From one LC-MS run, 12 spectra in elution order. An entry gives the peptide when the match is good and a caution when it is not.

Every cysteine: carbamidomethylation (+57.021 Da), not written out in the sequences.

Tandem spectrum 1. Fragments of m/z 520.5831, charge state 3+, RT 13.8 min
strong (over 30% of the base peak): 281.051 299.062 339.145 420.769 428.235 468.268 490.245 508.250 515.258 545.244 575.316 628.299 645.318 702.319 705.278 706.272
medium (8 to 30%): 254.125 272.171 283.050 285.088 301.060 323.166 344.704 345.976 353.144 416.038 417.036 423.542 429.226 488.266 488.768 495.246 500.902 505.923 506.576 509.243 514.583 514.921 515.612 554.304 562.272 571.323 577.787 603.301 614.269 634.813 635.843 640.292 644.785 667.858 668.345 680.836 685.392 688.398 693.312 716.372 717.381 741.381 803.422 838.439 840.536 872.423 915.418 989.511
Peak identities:
y2 272.171
y5 645.318
y5 2+ 323.166
y7 2+ 428.235
y8 2+ 508.250
b4 545.244
b5 705.278
b5 2+ 353.144
b7 915.418
b10 2+ 644.785
b11 2+ 693.312
y4-NH3 468.268
y5-NH3 628.299
y6-NH3 741.381
y7-NH3 838.439
y9-NH3 2+ 577.787
y10-NH3 2+ 634.813
prec-H2O 3+ 514.583
prec-H2O 3+ M+1 514.921
prec-H2O 3+ M+2 515.258
Putative IDs:
1. (pyro)-QYNRCPLCGRPR (fairly confident)
Modifications: cyclisation to pyroglutamate on the N-terminus
Intensity explained: 38%
Taxon: Myxococcus xanthus
Another precursor seems to contribute: KAAQTAWDLGQKDK [z=3] - b6 571.323, y5 575.316, y6 688.398, y7 803.422, b8 872.423

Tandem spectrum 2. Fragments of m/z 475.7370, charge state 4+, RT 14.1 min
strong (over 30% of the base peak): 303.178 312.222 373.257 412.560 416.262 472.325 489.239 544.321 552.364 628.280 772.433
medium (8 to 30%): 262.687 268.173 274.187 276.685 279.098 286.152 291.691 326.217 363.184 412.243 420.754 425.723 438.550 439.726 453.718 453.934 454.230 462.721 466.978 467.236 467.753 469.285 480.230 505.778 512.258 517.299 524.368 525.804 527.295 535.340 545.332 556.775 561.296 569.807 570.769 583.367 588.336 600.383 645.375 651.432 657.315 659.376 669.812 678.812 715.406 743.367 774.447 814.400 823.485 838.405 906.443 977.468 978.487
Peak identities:
y2 303.178
y3 416.262
y4 544.321
y5 645.375
b6 743.367
b7 906.443
b7 2+ 453.718
b8 977.468
b8 2+ 489.239
b9 2+ 570.769
b10 2+ 628.280
b11 2+ 678.812
y2-NH3 286.152
y4-NH3 527.295
b2-NH3 268.173
b6-H2O 2+ 363.184
b8-H2O 2+ 480.230
b11-H2O 2+ 669.812
Putative IDs:
1. KRAEEEYAYDTQLQR (confident)
Modifications: none
Intensity explained: 35%
Taxon: Myxococcus xanthus
Another precursor seems to contribute: KRPAVVGDQVVVR [z=3] - y2 274.187, y3 373.257, y4 472.325, b5 552.364, y5 600.383, b6 651.432, y6 715.406, y7 772.433, b8 823.485

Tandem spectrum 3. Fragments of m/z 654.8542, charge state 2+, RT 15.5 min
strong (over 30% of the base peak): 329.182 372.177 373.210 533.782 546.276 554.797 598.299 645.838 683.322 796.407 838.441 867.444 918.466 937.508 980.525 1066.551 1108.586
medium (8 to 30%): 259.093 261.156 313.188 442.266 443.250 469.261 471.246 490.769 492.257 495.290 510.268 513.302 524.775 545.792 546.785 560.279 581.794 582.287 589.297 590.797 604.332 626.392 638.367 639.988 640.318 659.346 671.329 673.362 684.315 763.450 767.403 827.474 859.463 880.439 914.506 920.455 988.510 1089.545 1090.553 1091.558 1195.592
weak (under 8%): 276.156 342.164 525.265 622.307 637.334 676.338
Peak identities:
y6 683.322
y6 2+ 342.164
y7 796.407
y8 867.444
y9 980.525
y9 2+ 490.769
y10 1108.586
y10 2+ 554.797
y11 2+ 604.332
b3 329.182
b4 442.266
b5 513.302
b6 626.392
b7 763.450
y10-NH3 1091.558
y10-H2O 2+ 545.792
b5-H2O 495.290
int(QLA) 313.188
Putative IDs:
1. TVQLALHGEQGR (confident)
Modifications: none
Intensity explained: 38%
Taxon: Myxococcus xanthus

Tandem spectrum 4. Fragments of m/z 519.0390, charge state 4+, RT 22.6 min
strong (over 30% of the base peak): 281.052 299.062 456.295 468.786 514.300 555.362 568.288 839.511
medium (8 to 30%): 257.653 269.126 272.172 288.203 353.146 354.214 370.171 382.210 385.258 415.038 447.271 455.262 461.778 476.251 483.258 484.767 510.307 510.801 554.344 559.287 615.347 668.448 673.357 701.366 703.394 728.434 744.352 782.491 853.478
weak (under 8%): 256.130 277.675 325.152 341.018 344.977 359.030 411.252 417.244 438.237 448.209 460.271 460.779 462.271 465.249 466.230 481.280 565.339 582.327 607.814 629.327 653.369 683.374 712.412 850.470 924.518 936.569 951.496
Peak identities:
y2 288.203
y3 417.244
y4 514.300
y4 2+ 257.653
y5 615.347
y6 728.434
b8 951.496
b8 2+ 476.251
b10 2+ 568.288
b12 2+ 673.357
y8-H2O 2+ 460.779
b6-H2O 703.394
b10-H2O 2+ 559.287
b11-H2O 2+ 607.814
Putative IDs:
1. HQKVVEETPSPILTPELR (fairly confident)
Modifications: none
Intensity explained: 23%
Taxon: Myxococcus xanthus

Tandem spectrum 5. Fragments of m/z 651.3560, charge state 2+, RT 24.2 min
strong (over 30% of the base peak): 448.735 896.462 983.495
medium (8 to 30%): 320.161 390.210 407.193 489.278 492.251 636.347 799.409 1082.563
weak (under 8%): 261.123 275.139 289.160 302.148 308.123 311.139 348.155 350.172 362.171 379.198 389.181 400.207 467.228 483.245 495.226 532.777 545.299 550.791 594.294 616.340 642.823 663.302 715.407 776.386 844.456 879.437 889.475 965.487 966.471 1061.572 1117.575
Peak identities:
y5 545.299
y6 616.340
y7 715.407
y8 844.456
y11 1117.575
y11-NH3 2+ 550.791
Putative IDs:
1. AISSVEVAALDAR (fairly confident)
Modifications: none
Intensity explained: 3%
Taxon: Myxococcus xanthus
Another precursor seems to contribute: GYVSPYFVTNR [z=2] - y2 289.160, b3 320.161, y3 390.210, b4 407.193, y4 489.278, y5 636.347, y6 799.409, y7 896.462, y8 983.495, y9 1082.563

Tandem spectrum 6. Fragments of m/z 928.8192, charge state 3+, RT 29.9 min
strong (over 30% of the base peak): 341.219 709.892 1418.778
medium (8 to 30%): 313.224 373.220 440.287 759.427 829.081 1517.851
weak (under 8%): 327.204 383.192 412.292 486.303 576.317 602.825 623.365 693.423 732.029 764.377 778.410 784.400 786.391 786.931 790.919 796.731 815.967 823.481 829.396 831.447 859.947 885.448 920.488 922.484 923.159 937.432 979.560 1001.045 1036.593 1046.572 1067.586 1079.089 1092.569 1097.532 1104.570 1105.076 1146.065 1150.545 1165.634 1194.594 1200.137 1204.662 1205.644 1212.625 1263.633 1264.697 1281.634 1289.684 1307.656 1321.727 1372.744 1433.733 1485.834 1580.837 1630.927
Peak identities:
y11 1212.625
y15 1580.837
y15 2+ 790.919
y19 2+ 1001.045
y21 2+ 1079.089
y23 2+ 1200.137
b8 784.400
b11 1067.586
b12 2+ 602.825
b16 2+ 786.931
b16-NH3 2+ 778.410
b22-H2O 2+ 1105.076
prec-NH3 3+ 923.159
Putative IDs:
1. AGEKNQGVIGLHPGTIPDEIEAGLNVR (tentative)
Another precursor seems to contribute: NLLVPGVEGGVTVHIPTR [z=2] - b3 341.219, y3 373.220, b4 440.287, y4 486.303, y5 623.365, y7 823.481, y10 1036.593, y11 1165.634, y12 1264.697, y13 1321.727, y14 1418.778, y15 1517.851, y16 1630.927

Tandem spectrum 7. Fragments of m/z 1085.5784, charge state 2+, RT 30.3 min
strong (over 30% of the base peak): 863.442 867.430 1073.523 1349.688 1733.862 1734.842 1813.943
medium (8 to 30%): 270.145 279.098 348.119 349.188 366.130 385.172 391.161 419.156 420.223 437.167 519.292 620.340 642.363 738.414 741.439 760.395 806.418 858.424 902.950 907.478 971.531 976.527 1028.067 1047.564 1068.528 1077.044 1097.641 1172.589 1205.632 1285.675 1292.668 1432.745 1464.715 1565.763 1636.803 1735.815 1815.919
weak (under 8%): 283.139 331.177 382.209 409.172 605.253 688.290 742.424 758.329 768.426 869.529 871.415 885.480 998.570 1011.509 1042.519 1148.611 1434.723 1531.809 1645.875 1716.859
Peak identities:
y8 760.395
y11 1073.523
y12 1172.589
y13 1285.675
y14 1432.745
y15 1531.809
y16 1645.875
y18 1813.943
y18 2+ 907.478
y19 2+ 971.531
y20 2+ 1028.067
b7 738.414
b8 885.480
b9 998.570
b10 1097.641
b16 2+ 806.418
int(PAN) 283.139
int(PANV) 382.209
int(PANVFL) 642.363
Putative IDs:
1. DLKPANVFLVPTDSGGVVGER (confident)
Modifications: none
Intensity explained: 29%
Taxon: Myxococcus xanthus

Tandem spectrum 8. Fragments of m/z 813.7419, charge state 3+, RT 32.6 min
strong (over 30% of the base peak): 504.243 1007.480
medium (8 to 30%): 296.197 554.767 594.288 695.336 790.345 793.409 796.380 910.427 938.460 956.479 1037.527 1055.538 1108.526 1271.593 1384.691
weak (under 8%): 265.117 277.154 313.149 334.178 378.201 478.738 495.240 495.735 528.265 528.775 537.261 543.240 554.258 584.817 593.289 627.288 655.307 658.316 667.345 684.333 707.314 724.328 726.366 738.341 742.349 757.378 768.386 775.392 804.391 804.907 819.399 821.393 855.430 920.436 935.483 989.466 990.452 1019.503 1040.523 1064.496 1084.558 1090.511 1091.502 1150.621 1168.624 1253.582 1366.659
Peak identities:
y5 537.261
y6 594.288
y7 695.336
y8 796.380
y9 910.427
y10 1007.480
y10 2+ 504.243
y11 1108.526
y11 2+ 554.767
y12 1271.593
b8 793.409
b9 956.479
b10 1055.538
b11 1168.624
y10-H2O 989.466
y10-NH3 990.452
y10-H2O 2+ 495.240
y10-NH3 2+ 495.735
y11-H2O 1090.511
y11-NH3 1091.502
y12-H2O 1253.582
y12-H2O 2+ 627.288
y13-H2O 1366.659
y13-NH3 2+ 684.333
b3-H2O 296.197
b8-H2O 775.392
b9-H2O 938.460
b10-H2O 1037.527
b11-H2O 1150.621
int(YT) 265.117
int(LY) 277.154
int(TPN) 313.149
int(AYV) 334.178
int(LYT) 378.201
Putative IDs:
1. VTLSTGYAYVLYTPNTTGGFDAK (confident)
Modifications: none
Intensity explained: 77%
Taxon: Myxococcus xanthus

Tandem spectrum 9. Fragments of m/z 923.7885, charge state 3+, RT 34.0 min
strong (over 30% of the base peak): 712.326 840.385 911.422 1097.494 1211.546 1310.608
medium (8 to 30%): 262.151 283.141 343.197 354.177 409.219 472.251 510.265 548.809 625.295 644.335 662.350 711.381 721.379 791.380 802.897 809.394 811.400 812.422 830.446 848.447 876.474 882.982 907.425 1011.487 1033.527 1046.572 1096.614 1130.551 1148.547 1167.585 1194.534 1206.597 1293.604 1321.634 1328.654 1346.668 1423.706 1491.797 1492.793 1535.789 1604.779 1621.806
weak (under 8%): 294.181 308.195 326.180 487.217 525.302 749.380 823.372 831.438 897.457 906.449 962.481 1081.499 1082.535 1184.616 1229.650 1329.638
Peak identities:
y2 262.151
y3 409.219
y4 510.265
y5 625.295
y6 712.326
y7 840.385
y8 911.422
y9 1097.494
y10 1211.546
y11 1310.608
y12 1423.706
y14 1621.806
y14 2+ 811.400
b3 343.197
b6 662.350
b7 749.380
b8 848.447
b9 962.481
b10 1033.527
b11 1148.547
b13 1346.668
y14-NH3 1604.779
y14-NH3 2+ 802.897
y20-NH3 2+ 1081.499
b4-H2O 472.251
b6-H2O 644.335
b8-H2O 830.446
b11-H2O 1130.551
b13-NH3 1329.638
int(PTIVN) 525.302
int(PTIVNW) 711.381
Putative IDs:
1. IQTFTASVNADPTIVNWAQSDTFSR (confident)
Modifications: none
Intensity explained: 67%
Taxon: Myxococcus xanthus

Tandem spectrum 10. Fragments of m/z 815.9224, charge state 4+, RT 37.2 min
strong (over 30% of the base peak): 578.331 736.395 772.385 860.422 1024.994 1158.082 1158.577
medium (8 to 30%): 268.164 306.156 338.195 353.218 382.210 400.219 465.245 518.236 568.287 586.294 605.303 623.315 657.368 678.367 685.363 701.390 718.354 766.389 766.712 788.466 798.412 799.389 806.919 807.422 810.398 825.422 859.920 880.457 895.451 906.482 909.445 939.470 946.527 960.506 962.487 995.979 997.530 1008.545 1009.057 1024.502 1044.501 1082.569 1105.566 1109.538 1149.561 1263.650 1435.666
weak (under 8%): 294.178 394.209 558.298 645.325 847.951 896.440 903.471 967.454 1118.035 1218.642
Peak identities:
y5 678.367
y6 825.422
y7 962.487
y11 1435.666
y13 2+ 810.398
y14 2+ 859.920
y15 2+ 895.451
y17 2+ 995.979
y18 2+ 1024.502
y20 2+ 1109.538
y21 2+ 1158.082
y21 3+ 772.385
b7 623.315
b8 736.395
b10 946.527
b25 2+ 1218.642
y6-H2O 807.422
y21-NH3 2+ 1149.561
b7-H2O 605.303
int(LPG) 268.164
int(PAAI) 353.218
int(APQP) 394.209
int(PQPAA) 465.245
int(PQPAAI) 578.331
y14 2+ M+1 860.422
y21 2+ M+1 1158.577
Putative IDs:
1. SAPQPAAIPLPGLGNSAVALTDEQHFQEVFR (fairly confident)
Modifications: none
Intensity explained: 56%
Taxon: Myxococcus xanthus

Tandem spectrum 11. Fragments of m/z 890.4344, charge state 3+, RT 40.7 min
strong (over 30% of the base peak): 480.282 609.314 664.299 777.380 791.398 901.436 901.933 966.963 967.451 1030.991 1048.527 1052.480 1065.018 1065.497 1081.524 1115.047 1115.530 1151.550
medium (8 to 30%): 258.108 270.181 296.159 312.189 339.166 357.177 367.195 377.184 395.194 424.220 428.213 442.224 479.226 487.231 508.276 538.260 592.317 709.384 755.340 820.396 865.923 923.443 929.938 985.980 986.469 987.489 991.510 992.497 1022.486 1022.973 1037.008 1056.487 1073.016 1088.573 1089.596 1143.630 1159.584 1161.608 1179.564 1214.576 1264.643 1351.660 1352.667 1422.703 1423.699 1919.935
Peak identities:
y10 1088.573
y11 1159.584
y16 2+ 865.923
y17 2+ 901.436
y18 2+ 966.963
y19 2+ 1030.991
y20 2+ 1081.524
y23 3+ 820.396
b4 395.194
b5 508.276
b6 609.314
y19-NH3 2+ 1022.486
y20-NH3 2+ 1073.016
b4-H2O 377.184
a4 367.195
a5 480.282
int(PIT) 312.189
y17 2+ M+1 901.933
Putative IDs:
1. (pyro)-QVSPITQMAGTFEHATGEEPFALPK (fairly confident)
Modifications: cyclisation to pyroglutamate on the N-terminus
Intensity explained: 31%
Taxon: Myxococcus xanthus

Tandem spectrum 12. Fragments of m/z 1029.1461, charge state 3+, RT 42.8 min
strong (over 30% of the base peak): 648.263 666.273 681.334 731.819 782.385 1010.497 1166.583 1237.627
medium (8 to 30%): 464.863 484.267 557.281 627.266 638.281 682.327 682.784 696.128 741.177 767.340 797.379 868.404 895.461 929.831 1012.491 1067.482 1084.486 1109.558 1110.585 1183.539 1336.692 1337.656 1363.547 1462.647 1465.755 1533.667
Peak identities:
y5 681.334
y6 782.385
y7 895.461
y8 1010.497
y9 1109.558
y10 1166.583
y11 1237.627
y12 1336.692
y13 1465.755
b7 666.273
b14 1363.547
b15 1462.647
b16 1533.667
b7-H2O 648.263
a7 638.281
int(PEDGVE) 627.266
Putative IDs:
1. YSDGSGVPEDGVEAVASEVAGVDLTPFFDR (fairly confident)
Modifications: none
Intensity explained: 68%
Taxon: Myxococcus xanthus

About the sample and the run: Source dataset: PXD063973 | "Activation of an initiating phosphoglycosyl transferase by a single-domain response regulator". The material is from Myxococcus xanthus DK 1622. Conditions of this sample: strain: DK1622 background; material: cells. The proteins were cleaved with trypsin. The instrument was Orbitrap Exploris 480, and the fragmentation method was HCD.